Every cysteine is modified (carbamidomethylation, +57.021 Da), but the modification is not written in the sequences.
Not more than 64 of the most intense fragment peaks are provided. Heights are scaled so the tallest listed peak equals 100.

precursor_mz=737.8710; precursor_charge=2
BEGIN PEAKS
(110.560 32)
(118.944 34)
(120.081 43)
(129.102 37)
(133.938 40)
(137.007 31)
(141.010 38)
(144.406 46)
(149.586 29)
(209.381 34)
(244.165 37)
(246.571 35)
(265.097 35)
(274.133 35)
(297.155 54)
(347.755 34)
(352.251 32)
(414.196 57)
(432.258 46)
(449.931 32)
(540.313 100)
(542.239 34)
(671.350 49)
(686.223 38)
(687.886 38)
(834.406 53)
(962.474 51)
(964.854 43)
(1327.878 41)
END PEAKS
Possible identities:
1. SPTQVQYMPAQPK - 99%
PTMs: none | Elemental formula: C65H103N17O20S | Calculated monoisotopic mass: 1473.7286 Da | Error: -0.8 ppm | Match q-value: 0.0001 | Protein: LIM domain containing preferred translocation partner in lipoma (LPP, A0A671UR65) | Protein positions: 247-259 | Protein's organism: Sparus aurata | Measured neutral mass: 1473.727 Da | Residues the ladder does not order: S1-Q4, P9-Q11, P12-K13
Annotated peaks:
y1-H2O	129.10
y2	244.17
internal-PAQ	297.16
b4	414.20
y5	540.31
y6	671.35
y7	834.41
y8	962.47

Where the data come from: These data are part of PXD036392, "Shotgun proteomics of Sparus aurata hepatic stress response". The sample under study is from Sparus aurata. Sample details: material: liver; trial: net handling; time: 45 days. The proteins were cleaved with trypsin. The instrument was Q Exactive.